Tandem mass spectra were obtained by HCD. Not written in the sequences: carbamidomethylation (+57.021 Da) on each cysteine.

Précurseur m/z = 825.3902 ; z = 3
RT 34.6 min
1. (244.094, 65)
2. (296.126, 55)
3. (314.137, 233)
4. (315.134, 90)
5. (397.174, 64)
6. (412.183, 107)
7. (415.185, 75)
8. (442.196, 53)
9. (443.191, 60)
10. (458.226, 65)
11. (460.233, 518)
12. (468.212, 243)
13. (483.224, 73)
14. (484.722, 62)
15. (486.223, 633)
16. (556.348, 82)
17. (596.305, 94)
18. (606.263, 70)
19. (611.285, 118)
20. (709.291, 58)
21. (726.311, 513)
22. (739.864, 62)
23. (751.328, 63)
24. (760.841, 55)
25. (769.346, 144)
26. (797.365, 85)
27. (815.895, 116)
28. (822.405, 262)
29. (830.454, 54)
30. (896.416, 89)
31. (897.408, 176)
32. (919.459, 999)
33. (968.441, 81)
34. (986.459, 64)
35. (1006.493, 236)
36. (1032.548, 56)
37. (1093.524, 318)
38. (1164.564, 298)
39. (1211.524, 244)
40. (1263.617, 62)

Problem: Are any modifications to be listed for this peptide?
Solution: The answer is no.

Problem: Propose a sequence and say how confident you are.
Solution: PTDTAPGEQAQDVASSPPESSFQK, 0.99

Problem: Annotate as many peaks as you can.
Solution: 919.459 y8; 486.223 b5; 460.233 y8^2+; 1093.524 y10; 1164.564 y11; 822.405 y7; 1211.524 b12; 468.212 b5-H2O; 1006.493 y9; 314.137 b3; 897.408 b9; 769.346 b8; 611.285 internal PGEQAQ; 412.183 internal PGEQ; 596.305 y5; 315.134 internal GEQ; 968.441 b10; 415.185 b4; 483.224 internal PGEQA; 458.226 a5; 244.094 internal QD; 986.459 y19-NH3^2+; 397.174 b4-H2O; 751.328 b8-H2O; 443.191 internal QAQD; 296.126 b3-H2O

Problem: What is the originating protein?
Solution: Endoplasmic reticulum resident protein 44 (ERP44, Q9BS26), residues 366 to 389.

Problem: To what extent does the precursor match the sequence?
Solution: With a calculated m/z of 825.3821, the error comes to +9.8 ppm.

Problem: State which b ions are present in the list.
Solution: b3, b4, b5, b8, b9, b10 and b12.